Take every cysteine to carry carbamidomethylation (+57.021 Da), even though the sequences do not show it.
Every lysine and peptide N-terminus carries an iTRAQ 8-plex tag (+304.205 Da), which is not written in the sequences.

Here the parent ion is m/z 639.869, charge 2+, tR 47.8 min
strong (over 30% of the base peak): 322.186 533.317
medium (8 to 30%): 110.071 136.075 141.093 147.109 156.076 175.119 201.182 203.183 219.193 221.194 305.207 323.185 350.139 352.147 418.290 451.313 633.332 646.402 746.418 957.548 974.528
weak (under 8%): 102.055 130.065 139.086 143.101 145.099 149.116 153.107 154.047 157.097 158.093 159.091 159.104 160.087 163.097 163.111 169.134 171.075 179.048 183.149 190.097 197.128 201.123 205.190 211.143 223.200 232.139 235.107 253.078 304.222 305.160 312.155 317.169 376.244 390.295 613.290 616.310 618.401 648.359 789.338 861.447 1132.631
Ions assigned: 175.119 (y1), 322.186 (y2), 633.332 (y5), 317.169 (y5²⁺), 746.418 (y6), 861.447 (y7), 418.290 (b1), 533.317 (b2), 646.402 (b3), 957.548 (b6), 158.093 (y1-NH3), 305.160 (y2-NH3), 616.310 (y5-NH3), 390.295 (a1), 618.401 (a3), 169.134 (internal-PV-CO), 183.149 (internal-IP-CO), 197.128 (internal-PV), 211.143 (internal-IP), 312.155 (internal-PVD)
Possible peptides:
1. LDIPVDFR | 0.95
Modified residues: only the fixed ones; Molecular formula: C52[13C]7H95N14[15N]O16; Theoretical neutral mass: 1277.7286 Da; Explained intensity: 47%; Cleavages seen: 5 of 7; Source protein: Xanthine dehydrogenase (C7M84_013571, A0A3R7NW33); Location: 1178-1185; Species: Penaeus vannamei; Observed mass: 1277.723 Da; Specificity: one end was not made by the enzyme; Residues the ladder does not order: P4-D6

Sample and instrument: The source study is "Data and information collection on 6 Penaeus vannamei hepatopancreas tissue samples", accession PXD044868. The specimen is from Penaeus vannamei. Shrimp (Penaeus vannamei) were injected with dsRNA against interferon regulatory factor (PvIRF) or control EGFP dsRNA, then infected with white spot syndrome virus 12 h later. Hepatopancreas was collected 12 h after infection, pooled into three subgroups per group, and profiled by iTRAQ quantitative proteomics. Sample conditions: material: hepatopancreas; treatment: white spot syndrome virus infection; time: 12 h post infection. Digestion enzyme: trypsin. Data were collected on Q Exactive HF.